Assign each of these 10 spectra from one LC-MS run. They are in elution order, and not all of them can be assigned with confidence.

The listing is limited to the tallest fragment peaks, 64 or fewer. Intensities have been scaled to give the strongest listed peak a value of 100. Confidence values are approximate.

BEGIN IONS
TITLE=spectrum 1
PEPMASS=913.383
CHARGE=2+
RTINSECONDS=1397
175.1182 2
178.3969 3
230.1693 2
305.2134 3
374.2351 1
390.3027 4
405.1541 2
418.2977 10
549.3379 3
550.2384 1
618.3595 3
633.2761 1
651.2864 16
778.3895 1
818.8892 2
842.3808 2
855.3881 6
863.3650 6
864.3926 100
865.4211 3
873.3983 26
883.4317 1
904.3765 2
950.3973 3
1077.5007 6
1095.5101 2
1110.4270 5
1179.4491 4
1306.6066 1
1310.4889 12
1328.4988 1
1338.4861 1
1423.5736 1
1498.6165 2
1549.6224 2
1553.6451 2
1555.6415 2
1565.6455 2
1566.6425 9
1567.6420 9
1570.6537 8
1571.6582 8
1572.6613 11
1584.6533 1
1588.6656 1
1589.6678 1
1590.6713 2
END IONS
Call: (tmtpro)-IMS(ph)C(cam)SPDTQC(cam)SR 99%
Ions assigned:
175.12  y1
550.24  y4
651.29  y5
863.37  y7
950.40  y8
1110.43  y9
418.30  b1
549.34  b2
405.15  y3-NH3
633.28  y5-H2O
1179.45  y10-H3PO4
1310.49  y11-H3PO4
618.36  b3-H3PO4
778.39  b4-H3PO4
865.42  b5-H3PO4
1077.50  b7-H3PO4
1306.61  b9-H3PO4
390.30  a1
864.39  parent-H3PO4 2+
904.38  parent-H2O 2+
305.21  cleaved tag

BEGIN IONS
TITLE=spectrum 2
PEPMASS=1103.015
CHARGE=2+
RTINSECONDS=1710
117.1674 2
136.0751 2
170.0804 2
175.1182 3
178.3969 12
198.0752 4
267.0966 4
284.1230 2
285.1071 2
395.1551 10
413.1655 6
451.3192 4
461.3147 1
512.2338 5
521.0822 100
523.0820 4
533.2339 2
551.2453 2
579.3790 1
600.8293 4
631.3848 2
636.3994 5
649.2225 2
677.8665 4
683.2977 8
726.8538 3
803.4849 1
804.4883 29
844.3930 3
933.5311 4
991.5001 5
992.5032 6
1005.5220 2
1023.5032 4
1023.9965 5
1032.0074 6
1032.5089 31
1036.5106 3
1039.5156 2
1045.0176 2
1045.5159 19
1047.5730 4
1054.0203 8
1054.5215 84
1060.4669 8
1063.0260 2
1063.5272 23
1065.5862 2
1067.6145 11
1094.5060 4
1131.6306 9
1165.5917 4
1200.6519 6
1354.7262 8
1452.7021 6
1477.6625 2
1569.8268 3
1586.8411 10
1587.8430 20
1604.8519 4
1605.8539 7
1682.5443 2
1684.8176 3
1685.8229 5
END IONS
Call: (tmtpro)-RTS(ph)STLDSEGTFNSYR 25% or (tmtpro)-RTSSTLDS(ph)EGTFNSYR 25% or (tmtpro)-RTSS(ph)TLDSEGTFNSYR 15% or (tmtpro)-RT(ph)SSTLDSEGTFNSYR 10% or something else 25%
Same sequence; the site is what is uncertain.
Ions assigned, assuming the first:
175.12  y1
844.39  y7
1060.47  y9
461.31  b1
631.38  b3-H3PO4
1047.57  b7-H3PO4
1054.02  parent-H3PO4 2+
1094.51  parent-NH3 2+
136.08  immonium Y

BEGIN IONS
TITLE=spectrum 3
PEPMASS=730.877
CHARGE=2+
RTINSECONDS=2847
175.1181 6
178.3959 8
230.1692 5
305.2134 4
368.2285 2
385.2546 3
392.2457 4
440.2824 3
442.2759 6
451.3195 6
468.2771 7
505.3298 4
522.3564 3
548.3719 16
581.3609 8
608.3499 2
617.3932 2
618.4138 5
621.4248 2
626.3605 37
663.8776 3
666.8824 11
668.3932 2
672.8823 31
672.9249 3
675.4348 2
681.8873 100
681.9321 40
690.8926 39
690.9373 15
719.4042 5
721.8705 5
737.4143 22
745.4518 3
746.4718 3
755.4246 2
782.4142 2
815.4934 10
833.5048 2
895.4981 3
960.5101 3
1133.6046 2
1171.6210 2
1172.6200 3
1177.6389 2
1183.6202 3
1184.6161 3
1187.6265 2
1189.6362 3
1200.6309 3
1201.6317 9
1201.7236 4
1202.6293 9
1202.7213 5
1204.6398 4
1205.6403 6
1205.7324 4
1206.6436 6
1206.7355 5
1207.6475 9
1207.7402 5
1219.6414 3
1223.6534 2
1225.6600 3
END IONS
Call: (tmtpro)-YLSS(ph)PSGPLR 98%
Ions assigned:
175.12  y1
385.25  y3
442.28  y4
626.36  y6
468.28  b1
581.36  b2
668.39  b3
368.23  y3-NH3
608.35  y6-H2O
782.41  y8-H3PO4
895.50  y9-H3PO4
737.41  b4-H3PO4
440.28  a1
681.89  parent-H3PO4 2+
721.87  parent-H2O 2+
305.21  cleaved tag

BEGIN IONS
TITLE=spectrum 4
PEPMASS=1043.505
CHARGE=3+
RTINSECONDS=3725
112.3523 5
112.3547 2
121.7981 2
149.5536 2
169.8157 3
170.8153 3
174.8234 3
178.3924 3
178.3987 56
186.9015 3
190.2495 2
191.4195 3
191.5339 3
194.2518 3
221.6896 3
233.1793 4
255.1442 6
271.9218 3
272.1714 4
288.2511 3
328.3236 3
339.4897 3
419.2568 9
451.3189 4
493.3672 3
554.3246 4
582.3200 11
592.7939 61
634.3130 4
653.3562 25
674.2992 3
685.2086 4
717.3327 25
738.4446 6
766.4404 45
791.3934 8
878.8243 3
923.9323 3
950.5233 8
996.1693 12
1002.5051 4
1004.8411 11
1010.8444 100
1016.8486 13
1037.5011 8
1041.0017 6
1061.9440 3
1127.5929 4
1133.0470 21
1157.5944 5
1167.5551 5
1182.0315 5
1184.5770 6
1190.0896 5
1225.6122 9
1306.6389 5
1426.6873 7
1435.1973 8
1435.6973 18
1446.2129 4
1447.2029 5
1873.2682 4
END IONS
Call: (tmtpro)-NYALPSPATTEGGSLT(ph)PVRDSPC(cam)TPR 85% or something else 15%
Ions assigned:
272.17  y2
717.33  y6
1184.58  y10
592.79  y10 2+
1182.03  y22 2+
419.26  b1
582.32  b2
653.36  b3
766.44  b4
950.52  b6
255.14  y2-NH3
1167.56  y10-NH3
634.31  y11-H3PO4 2+
674.30  y11-H2O 2+
791.39  y15-H3PO4 2+
1041.00  y20-H3PO4 2+
1133.05  y22-H3PO4 2+
1306.64  y25-H3PO4 2+
1157.59  b20-H3PO4 2+
554.32  a2
738.44  a4
1010.84  parent-H3PO4 3+
1037.50  parent-H2O 3+

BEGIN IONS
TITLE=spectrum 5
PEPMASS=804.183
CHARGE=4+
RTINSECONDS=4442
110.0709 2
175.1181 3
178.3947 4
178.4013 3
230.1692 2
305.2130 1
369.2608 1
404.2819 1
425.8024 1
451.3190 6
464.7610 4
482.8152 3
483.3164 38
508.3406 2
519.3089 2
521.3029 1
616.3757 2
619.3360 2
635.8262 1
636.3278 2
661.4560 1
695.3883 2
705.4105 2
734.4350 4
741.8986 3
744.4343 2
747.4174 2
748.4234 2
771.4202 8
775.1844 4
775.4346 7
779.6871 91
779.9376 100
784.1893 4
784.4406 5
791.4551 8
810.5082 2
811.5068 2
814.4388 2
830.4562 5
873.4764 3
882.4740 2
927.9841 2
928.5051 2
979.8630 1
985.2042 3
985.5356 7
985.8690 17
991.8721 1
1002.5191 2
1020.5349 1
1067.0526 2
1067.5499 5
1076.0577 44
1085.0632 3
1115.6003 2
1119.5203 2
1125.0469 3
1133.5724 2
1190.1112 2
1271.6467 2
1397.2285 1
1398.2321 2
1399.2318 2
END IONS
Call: (tmtpro)-K(tmtpro)LDPAQSAS(ph)RENLLEEQGSIALR 50% or (tmtpro)-K(tmtpro)LDPAQS(ph)ASRENLLEEQGSIALR 35%
Same sequence; the site is what is uncertain.
Ions assigned, assuming the first:
175.12  y1
616.38  y6
744.43  y7
873.48  y8
1002.52  y9
1115.60  y10
814.44  y14 2+
1125.05  y20 2+
369.26  b1 2+
425.80  b2 2+
483.32  b3 2+
1076.06  y20-H3PO4 2+
1133.57  y21-H3PO4 2+
1190.11  y22-H3PO4 2+
927.98  b11-NH3 2+
779.69  parent-H3PO4 4+
305.21  cleaved tag
779.94  parent-H3PO4 4+ 13C

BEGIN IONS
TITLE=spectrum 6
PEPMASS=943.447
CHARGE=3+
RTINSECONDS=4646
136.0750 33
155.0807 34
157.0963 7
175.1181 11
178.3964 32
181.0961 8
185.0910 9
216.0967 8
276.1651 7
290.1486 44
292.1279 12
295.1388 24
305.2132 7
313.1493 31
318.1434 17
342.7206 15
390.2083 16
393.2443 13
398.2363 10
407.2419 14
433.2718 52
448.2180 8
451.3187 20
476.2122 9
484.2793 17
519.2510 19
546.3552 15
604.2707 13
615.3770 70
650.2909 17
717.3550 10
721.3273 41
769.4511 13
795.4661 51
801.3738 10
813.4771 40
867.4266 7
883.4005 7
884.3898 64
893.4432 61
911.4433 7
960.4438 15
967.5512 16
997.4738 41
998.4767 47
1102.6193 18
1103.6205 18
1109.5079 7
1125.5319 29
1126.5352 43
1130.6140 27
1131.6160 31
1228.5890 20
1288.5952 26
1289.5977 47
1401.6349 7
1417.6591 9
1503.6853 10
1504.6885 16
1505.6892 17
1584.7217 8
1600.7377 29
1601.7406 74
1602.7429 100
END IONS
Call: (tmtpro)-QLS(ph)PTPGYPSQYQLYAMENTR 99%
Ions assigned:
175.12  y1
276.17  y2
390.21  y3
519.25  y4
650.29  y5
721.33  y6
884.39  y7
997.47  y8
1125.53  y9
1288.60  y10
1503.69  y12
1600.74  y13
433.27  b1
546.36  b2
1228.59  b8
615.38  b3-H3PO4
813.48  b5-H3PO4
893.44  b5-H2O
967.55  b7-H3PO4
1130.61  b8-H3PO4
155.08  internal-PG
157.10  internal-PS-CO
185.09  internal-PS
216.10  internal-SQ
292.13  internal-QY
295.14  internal-PSQ-H2O
313.15  internal-PSQ
318.14  internal-PGY
476.21  internal-YPSQ
604.27  internal-PSQYQ
717.36  internal-PSQYQL
136.08  immonium Y
305.21  cleaved tag
998.48  y8 13C
1131.62  b8-H3PO4 13C
1504.69  y12 13C
1505.69  y12 13C2

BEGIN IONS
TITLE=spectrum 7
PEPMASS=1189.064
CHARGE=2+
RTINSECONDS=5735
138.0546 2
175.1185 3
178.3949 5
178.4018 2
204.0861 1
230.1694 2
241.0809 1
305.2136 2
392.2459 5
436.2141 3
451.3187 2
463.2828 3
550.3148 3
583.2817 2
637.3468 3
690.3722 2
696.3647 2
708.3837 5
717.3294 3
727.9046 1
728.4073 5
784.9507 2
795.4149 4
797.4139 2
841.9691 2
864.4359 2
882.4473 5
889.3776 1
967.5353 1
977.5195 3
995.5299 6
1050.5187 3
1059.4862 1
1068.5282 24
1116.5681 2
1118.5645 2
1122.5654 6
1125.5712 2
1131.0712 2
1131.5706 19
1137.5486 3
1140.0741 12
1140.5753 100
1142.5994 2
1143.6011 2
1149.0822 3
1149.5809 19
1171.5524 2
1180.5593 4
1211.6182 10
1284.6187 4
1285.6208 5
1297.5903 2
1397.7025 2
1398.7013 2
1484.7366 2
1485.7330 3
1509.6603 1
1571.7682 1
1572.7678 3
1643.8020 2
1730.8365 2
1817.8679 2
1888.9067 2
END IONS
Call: (tmtpro)-SASSASSLFS(ph)PSSTLFSSSR 99%
Ions assigned:
175.12  y1
436.21  y4
583.28  y5
696.36  y6
797.41  y7
1068.53  y10
392.25  b1
463.28  b2
550.31  b3
637.35  b4
708.38  b5
795.41  b6
882.45  b7
995.53  b8
1142.60  b9
1050.52  y10-H2O
1137.55  y11-H3PO4
1284.62  y12-H3PO4
1397.70  y13-H3PO4
1484.74  y14-H3PO4
1571.77  y15-H3PO4
690.37  b5-H2O
864.44  b7-H2O
977.52  b8-H2O
1211.62  b10-H3PO4
967.54  a8
1140.07  parent-H3PO4 2+
1180.56  parent-NH3 2+
305.21  cleaved tag
1143.60  b9 13C
1285.62  y12-H3PO4 13C
1398.70  y13-H3PO4 13C

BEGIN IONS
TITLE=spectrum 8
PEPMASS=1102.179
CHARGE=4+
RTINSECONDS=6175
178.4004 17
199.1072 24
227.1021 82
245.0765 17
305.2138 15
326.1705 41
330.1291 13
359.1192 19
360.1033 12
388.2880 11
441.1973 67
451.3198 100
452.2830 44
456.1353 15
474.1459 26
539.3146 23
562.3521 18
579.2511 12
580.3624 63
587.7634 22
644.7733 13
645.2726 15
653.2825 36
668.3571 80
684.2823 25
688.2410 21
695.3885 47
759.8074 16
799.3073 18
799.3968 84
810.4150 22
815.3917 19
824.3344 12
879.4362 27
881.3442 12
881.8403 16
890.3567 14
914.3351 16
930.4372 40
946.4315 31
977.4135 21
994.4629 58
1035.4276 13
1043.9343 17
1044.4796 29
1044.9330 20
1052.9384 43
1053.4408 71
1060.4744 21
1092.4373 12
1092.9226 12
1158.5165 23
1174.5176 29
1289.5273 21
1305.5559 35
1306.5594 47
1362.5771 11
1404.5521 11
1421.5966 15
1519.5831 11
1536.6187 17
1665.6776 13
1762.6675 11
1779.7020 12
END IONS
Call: (tmtpro)-FSEMM(ox)NNMGGDEDVDLPEVDGADDDS(ph)QDS(ph)DDEK(tmtpro) 60% or (tmtpro)-FSEM(ox)MNNMGGDEDVDLPEVDGADDDS(ph)QDS(ph)DDEK(tmtpro) 30% or (tmtpro)-FSEMMNNM(ox)GGDEDVDLPEVDGADDDS(ph)QDS(ph)DDEK(tmtpro) 5%
Same sequence; the site is what is uncertain.
Ions assigned, assuming the first:
451.32  y1
580.36  y2
695.39  y3
810.42  y4
977.41  y5
1092.44  y6
452.28  b1
539.31  b2
668.36  b3
799.40  b4
946.43  b5
1060.47  b6
1174.52  b7
1305.56  b8
1362.58  b9
562.35  y2-H2O
879.44  y5-H3PO4
994.46  y6-H3PO4
1289.53  y8-H3PO4
1404.55  y9-H3PO4
1519.58  y10-H3PO4
1762.67  y13-H3PO4
881.84  y13-H3PO4 2+
199.11  internal-PE-CO
227.10  internal-PE
245.08  internal-DE
326.17  internal-DLP
330.13  internal-DVD
359.12  internal-GGDE
360.10  internal-DED
441.20  internal-PEVD
305.21  cleaved tag
1306.56  b8 13C

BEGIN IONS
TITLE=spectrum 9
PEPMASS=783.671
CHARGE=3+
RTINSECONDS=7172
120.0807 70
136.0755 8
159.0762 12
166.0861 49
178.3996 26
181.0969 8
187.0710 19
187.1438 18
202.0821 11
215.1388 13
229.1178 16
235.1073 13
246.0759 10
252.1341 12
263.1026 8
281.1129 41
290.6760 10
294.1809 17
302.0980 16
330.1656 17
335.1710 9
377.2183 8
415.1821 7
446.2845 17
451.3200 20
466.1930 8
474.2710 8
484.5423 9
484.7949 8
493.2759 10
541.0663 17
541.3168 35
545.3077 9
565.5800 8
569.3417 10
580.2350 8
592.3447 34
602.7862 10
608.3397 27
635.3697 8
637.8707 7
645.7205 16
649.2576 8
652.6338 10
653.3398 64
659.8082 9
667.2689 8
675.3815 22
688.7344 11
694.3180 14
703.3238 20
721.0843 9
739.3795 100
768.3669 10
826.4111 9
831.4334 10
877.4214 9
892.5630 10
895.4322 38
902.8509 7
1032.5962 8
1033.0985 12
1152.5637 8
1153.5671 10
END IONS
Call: (tmtpro)-MGVM(ox)SS(ph)PTENSFTLDADF 70% or (tmtpro)-M(ox)GVMSS(ph)PTENSFTLDADF 10% or something else 20%
Same sequence; the site is what is uncertain.
Ions assigned, assuming the first:
166.09  y1
281.11  y2
493.28  b2
592.34  b3
739.38  b4
826.41  b5
263.10  y2-H2O
675.38  b4-CH4SO
895.43  b6-H3PO4
302.10  internal-DAD
330.17  internal-TLD
415.18  internal-LDAD
120.08  immonium F

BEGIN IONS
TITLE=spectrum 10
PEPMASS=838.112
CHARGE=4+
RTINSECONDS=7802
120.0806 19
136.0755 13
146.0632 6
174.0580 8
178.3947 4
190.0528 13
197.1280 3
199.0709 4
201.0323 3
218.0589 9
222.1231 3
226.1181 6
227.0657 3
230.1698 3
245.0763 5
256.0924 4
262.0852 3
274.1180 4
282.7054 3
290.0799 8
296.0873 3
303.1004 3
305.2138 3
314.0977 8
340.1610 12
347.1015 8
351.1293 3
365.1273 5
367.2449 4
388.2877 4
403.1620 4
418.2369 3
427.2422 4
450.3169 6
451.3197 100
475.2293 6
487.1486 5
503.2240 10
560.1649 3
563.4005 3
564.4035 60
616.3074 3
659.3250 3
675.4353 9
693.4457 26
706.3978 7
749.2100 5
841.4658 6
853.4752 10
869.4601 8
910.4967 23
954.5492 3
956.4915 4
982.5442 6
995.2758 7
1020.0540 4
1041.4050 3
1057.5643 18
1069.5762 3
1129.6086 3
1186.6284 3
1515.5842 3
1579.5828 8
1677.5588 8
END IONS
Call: (ac)-MEDS(ph)M(ox)DMDMSPLRPQNYLFGC(cam)ELK(tmtpro) 80% or (ac)-MEDSM(ox)DMDMS(ph)PLRPQNYLFGC(cam)ELK(tmtpro) 10%
Same sequence; the site is what is uncertain.
Ions assigned, assuming the first:
451.32  y1
564.40  y2
282.71  y2 2+
693.45  y3
853.48  y4
427.24  y4 2+
910.50  y5
1057.56  y6
1020.05  y14 2+
174.06  b1
303.10  b2
1677.56  b13
675.44  y3-H2O
418.24  y4-H2O 2+
487.15  b4-H3PO4
749.21  b6-H3PO4
995.28  b8-H3PO4
1579.58  b13-H3PO4
1041.41  b17-H3PO4 2+
146.06  a1
218.06  internal-GC(cam)
226.12  internal-PQ
227.07  internal-ED-H2O
245.08  internal-ED
262.09  internal-C(cam)E-CO
290.08  internal-C(cam)E
340.16  internal-PQN
347.10  internal-GC(cam)E
365.13  internal-FGC(cam)
367.24  internal-PLR
403.16  internal-C(cam)EL
503.22  internal-PQNY
616.31  internal-PQNYL
706.40  internal-PLRPQN
120.08  immonium F
136.08  immonium Y
305.21  cleaved tag

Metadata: The sample material stems from Homo sapiens. Recorded for this sample: extract: phosphopeptide enrichment (Fe-NTA). Digestion was done with trypsin. Measured on Orbitrap Fusion Lumos (HCD).